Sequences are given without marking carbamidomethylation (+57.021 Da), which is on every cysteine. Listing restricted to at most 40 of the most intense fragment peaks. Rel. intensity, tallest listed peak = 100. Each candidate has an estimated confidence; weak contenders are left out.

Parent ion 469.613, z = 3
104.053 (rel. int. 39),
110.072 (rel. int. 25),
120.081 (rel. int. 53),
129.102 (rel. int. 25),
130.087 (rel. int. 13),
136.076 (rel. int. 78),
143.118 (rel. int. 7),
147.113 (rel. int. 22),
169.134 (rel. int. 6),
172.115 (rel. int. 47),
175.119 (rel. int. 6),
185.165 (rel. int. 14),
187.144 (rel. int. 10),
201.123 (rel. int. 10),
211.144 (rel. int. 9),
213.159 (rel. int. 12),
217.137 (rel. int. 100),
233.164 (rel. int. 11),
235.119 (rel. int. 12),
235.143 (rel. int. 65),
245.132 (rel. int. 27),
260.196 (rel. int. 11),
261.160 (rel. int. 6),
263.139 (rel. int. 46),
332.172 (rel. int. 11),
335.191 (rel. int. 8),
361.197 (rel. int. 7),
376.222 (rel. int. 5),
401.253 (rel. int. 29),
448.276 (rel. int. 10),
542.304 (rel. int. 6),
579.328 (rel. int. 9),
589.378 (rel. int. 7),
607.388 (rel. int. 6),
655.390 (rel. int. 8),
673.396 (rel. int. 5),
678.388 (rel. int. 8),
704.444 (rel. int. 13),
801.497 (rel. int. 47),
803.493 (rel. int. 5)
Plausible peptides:
1) MLVYVPPHPLIK, probability 0.99
Theoretical neutral mass: 1405.8156 Da; Intensity explained: 75%; Neutral mass: 1405.817 Da
Fragment ions: 104.053 (immonium M) | 110.072 (immonium H) | 129.102 (y1-H2O) | 130.087 (y1-NH3) | 136.076 (immonium Y) | 147.113 (y1) | 185.165 (int LV-CO) | 187.144 (y3++) | 211.144 (int PL) | 213.159 (int LV) | 217.137 (a2) | 235.119 (int PH) | 235.143 (int VY-CO) | 245.132 (b2) | 260.196 (y2) | 263.139 (int VY) | 332.172 (int PPH) | 376.222 (int LVY) | 401.253 (y7++) | 542.304 (int PPHPL) | 607.388 (y5) | 655.390 (int PPHPLI) | 704.444 (y6) | 801.497 (y7)

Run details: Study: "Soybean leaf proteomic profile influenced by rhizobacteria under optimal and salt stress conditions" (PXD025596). Species of origin: Glycine max. Sample details: material: leaf; setting: growth chamber, vermiculite; time: 28 days after planting. enzyme=trypsin. Spectrometer: Q Exactive HF.